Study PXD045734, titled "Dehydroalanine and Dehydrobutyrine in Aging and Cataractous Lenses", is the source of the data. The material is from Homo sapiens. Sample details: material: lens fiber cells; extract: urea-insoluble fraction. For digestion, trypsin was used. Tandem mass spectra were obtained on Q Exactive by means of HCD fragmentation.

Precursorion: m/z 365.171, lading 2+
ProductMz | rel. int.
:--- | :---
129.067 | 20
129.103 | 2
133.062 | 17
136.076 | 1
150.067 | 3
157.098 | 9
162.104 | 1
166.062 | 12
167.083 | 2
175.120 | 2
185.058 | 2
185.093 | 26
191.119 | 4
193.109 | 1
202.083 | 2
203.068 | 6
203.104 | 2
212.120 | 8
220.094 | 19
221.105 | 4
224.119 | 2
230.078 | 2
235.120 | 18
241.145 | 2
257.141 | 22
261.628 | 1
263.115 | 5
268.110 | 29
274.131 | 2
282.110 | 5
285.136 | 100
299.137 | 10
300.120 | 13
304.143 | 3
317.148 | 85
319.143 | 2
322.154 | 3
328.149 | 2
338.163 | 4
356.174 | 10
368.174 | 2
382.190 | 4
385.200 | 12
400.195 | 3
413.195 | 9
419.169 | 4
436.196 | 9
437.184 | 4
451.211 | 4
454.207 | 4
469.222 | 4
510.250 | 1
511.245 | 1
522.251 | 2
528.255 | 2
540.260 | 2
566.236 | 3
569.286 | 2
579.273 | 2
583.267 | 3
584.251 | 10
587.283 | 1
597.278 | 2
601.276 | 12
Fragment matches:
mz,ion
133.062,y1 +N
220.094,y2 +S
317.148,y3 +P
454.207,y4 +H
601.276,y5 +F
129.067,b2 +GA
413.195,b4 +FH
510.250,b5 +P
597.278,b6 +S
202.083,y2-H2O
203.068,y2-NH3
299.137,y3-H2O
300.120,y3-NH3
436.196,y4-H2O
437.184,y4-NH3
583.267,y5-H2O
584.251,y5-NH3
328.149,y6-NH3++
579.273,b6-H2O
385.200,a4
569.286,a6
157.098,internal-PS-CO
167.083,internal-PS-H2O
185.093,internal-PS
235.120,internal-HP
257.141,internal-FH-CO
285.136,internal-FH
304.143,internal-HPS-H2O
322.154,internal-HPS
356.174,internal-AFH
382.190,internal-FHP
469.222,internal-FHPS
Top hit: GAFHPSN
Match confidence: high, 99%
Modifications: none; Molecular formula: C32H44N10O10; Bond coverage: 5 of 6; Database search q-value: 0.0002; Protein: Beta-crystallin B2 (CRYBB2, P43320); Protein positions: 199-205; Observed mass: 728.327 Da; Order not shown by the fragments: G1-A2